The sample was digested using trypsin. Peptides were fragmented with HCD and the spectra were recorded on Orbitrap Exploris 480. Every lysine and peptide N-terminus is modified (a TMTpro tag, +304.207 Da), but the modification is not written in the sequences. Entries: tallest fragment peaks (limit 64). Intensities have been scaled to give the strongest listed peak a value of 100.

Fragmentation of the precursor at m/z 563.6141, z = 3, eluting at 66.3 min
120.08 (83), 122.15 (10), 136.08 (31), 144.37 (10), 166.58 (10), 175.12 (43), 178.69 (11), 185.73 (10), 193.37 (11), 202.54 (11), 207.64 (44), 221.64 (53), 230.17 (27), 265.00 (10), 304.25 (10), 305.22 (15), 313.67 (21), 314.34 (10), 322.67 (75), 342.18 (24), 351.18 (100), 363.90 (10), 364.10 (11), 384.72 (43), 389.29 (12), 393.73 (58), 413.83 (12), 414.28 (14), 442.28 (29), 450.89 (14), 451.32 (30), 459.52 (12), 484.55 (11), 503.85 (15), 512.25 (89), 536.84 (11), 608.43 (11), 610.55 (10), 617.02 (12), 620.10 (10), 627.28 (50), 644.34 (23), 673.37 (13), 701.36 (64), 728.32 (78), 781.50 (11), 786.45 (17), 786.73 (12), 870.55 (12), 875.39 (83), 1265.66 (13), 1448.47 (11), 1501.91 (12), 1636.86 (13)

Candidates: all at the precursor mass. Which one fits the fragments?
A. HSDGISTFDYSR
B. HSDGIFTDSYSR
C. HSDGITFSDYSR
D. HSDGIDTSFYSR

Pick B, HSDGIFTDSYSR.

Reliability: near certain, 99%
Assignments: 175.12 [y1], 512.25 [y4], 627.28 [y5], 728.32 [y6], 875.39 [y7], 442.28 [b1], 221.64 [b1^2], 644.34 [b3], 322.67 [b3^2], 701.36 [b4], 351.18 [b4^2], 313.67 [b3-H2O^2], 342.18 [b4-H2O^2], 414.28 [a1], 673.37 [a4], 120.08 [imm(F)], 136.08 [imm(Y)], 305.22 [tag ion]